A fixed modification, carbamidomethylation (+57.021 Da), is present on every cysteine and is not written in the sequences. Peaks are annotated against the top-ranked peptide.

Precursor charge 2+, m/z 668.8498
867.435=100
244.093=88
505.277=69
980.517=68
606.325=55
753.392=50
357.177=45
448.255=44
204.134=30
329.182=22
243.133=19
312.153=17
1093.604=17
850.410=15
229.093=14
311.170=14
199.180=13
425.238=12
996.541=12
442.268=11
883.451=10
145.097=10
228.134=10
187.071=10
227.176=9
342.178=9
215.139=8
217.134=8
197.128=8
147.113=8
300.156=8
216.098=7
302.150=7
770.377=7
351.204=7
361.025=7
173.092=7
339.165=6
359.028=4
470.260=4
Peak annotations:
- y1, 147.113
- y2, 204.134
- y3, 351.204
- y4, 448.255
- y5, 505.277
- y6, 606.325
- y7, 753.392
- y8, 867.435
- y9, 980.517
- y10, 1093.604
- b3, 244.093
- b4, 357.177
- b5, 470.260
- y8-NH3, 850.410
- b4-H2O, 339.165
- a3, 216.098
- a4, 329.182
- a5, 442.268
- internal GE, 187.071
- internal LL-CO, 199.180
- internal EL-CO, 215.139
- internal LL, 227.176
- internal LN, 228.134
- internal EL, 243.133
- internal GEL, 300.156
- internal GPF, 302.150
Proposed sequence: GGELLNFTGPFGK [highly likely, 85%] / GGELINFTGPFGK [less likely, 10%]
Mass alone cannot separate the I and L versions.
Modifications: none
Chemical formula: C62H93N15O18
Mass error: +2.1 ppm
Intensity explained: 84%
Cleavages seen: 10 of 12
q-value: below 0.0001
Neutral mass: 1335.685 Da
Residues the ladder does not order: G1-E3

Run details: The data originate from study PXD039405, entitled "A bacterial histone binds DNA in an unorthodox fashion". Experimental condition: organism: Bdellovibrio bacteriovorus; material: cells; extract: whole cell extract; method: Q Exactive, HCD, 120 min gradient. The proteins were cleaved with trypsin. Fragmented by HCD.